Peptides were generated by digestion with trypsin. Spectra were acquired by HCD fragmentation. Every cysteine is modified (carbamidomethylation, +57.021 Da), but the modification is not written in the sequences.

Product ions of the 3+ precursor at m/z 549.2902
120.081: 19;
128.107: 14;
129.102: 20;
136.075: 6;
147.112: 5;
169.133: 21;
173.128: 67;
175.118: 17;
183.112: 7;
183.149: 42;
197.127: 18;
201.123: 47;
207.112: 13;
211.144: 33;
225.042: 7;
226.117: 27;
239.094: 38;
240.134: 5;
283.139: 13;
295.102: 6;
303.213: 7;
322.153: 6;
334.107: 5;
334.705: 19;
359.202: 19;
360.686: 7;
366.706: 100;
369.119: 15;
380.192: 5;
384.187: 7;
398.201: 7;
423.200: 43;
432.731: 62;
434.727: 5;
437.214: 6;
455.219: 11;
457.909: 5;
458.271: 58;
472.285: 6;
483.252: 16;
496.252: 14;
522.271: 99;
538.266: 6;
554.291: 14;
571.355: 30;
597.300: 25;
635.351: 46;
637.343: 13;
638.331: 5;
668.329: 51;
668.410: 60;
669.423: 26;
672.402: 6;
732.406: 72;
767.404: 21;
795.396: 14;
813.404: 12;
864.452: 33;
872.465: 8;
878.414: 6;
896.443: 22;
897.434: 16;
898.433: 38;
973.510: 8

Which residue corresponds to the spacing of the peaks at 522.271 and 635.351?
Peak-to-peak difference 113.080; matches leucine or isoleucine (L/I), residue mass 113.084.

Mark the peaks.
y6++ = 366.706, y4 = 522.271, y6 = 732.406, a2 = 173.128, y6-CH4SO = 668.410, y4-CH4SO = 458.271, b2 = 201.123, y5 = 635.351, y3 = 423.200, int. PL-CO = 183.149, int. PL = 211.144, y5-CH4SO = 571.355, int. PQ = 226.117, b10-H2O = 896.443, y3-CH4SO = 359.202, y6-CH4SO++ = 334.705, y1 = 175.118, b10-NH3 = 897.434, b5 = 483.252, b6 = 554.291, b9-H2O = 795.396, int. GPQ = 283.139, b9 = 813.404, y8-H2O = 872.465, y9-H2O = 973.510, int. TGPQ = 384.187, b2-H2O = 183.112, int. PQAT = 398.201, y2 = 322.153, b3-H2O = 240.134

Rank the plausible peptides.
VTGPQATTGTPLVTM[Oxidation]R - 99%

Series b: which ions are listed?
b2, b5, b6 and b9.

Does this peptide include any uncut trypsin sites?
The peptide contains none.